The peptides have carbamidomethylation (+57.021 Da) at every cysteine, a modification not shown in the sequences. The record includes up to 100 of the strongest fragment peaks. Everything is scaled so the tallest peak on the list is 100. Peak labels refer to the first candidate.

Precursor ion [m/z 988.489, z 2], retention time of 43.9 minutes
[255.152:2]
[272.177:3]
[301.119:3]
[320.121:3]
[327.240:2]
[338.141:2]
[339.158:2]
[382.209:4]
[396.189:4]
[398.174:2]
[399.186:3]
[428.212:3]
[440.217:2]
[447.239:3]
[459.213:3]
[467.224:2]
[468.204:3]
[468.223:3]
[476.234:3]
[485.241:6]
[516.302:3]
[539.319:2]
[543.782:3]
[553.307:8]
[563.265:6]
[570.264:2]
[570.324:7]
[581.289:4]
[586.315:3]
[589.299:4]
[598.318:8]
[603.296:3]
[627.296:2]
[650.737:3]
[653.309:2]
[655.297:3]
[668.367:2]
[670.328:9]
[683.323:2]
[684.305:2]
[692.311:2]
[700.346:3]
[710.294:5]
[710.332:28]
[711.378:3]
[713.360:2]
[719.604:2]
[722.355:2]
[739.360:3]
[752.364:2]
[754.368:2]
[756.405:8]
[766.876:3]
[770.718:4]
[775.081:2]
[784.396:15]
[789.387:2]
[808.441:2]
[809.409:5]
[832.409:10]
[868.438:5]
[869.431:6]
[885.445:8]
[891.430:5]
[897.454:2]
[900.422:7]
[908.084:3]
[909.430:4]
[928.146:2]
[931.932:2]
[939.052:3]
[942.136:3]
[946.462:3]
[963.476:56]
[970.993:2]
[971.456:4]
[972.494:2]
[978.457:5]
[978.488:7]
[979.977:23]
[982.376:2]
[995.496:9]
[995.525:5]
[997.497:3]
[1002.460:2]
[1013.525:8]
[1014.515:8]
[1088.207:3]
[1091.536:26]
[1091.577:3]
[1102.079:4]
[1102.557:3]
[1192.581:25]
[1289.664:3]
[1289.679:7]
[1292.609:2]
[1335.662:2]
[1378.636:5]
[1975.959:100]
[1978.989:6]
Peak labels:
301.119 internal ENG
382.209 internal QPGV
428.212 b4
467.224 b5-H2O
468.204 b5-NH3
476.234 y3
485.241 b5
563.265 y4
581.289 b6-NH3
598.318 b6
692.311 y5-H2O
710.332 y5
756.405 a7
784.396 b7
809.409 y6
868.438 b8-NH3
885.445 b8
931.932 y16++
946.462 y8-NH3
963.476 y8
979.977 prec-NH3++
995.496 b9-H2O
1013.525 b9
1091.536 y9
1192.581 y10
1378.636 y11
Peptide: IAENGLWTQPGVFSWDR
Match confidence: 99%
Modifications: none; Protein match: 16S rRNA m(2)G 1207 methyltransferase RsmC (CCNA_01914, A0A0H3C929); Order taken from the database: A2-N4, P10-G11, W15-R17

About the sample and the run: The biological source of the sample is Caulobacter vibrioides NA1000. Proteins were proteolysed with trypsin. Tandem mass spectra were obtained on timsTOF Pro.